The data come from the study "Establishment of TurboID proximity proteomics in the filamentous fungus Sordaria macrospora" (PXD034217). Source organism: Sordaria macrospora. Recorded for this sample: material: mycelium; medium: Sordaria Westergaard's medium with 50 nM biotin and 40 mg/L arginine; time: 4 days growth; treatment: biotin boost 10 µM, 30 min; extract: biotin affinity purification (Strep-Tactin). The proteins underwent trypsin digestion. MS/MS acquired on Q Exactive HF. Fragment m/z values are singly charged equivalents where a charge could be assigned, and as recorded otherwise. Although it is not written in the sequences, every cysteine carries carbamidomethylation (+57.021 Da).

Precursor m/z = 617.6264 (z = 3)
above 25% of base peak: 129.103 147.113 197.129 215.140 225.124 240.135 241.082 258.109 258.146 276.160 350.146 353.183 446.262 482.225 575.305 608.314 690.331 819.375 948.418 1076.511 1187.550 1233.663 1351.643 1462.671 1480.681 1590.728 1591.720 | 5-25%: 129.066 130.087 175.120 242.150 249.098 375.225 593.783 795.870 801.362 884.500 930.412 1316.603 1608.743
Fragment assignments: y9 (1076.511); a2 (215.140); b3-H2O (353.183); y13-NH3 (1591.720); y8 (948.418); y1-H2O (129.103); y2-H2O (258.146); y12 (1480.681); y11 (1351.643); int. QE (258.109); b2-H2O (225.124); y12-H2O (1462.671); y10-NH3 (1187.550); y7 (819.375); y1 (147.113); y5 (575.305); y6 (690.331); y13-H2O (1590.728); y4 (446.262); b4-H2O (482.225); y3 (375.225); y13 (1608.743); y1-NH3 (130.087); y7-H2O (801.362); y10-H2O++ (593.783); y8-H2O (930.412); y13-H2O++ (795.870); int. LQ (242.150)
Sequence: ELQEFQKEEDEAVEK (0.99)
Molecular formula: C79H123N19O32
Precursor error: -0.4 ppm
Share of listed intensity explained: 71%
Protein match: PCI domain-containing protein (SMACR_06143, A0A8S8ZEF2)
Precursor neutral mass: 1849.857 Da
Order not shown by the fragments: E1-L2, F5-Q6, V13-E14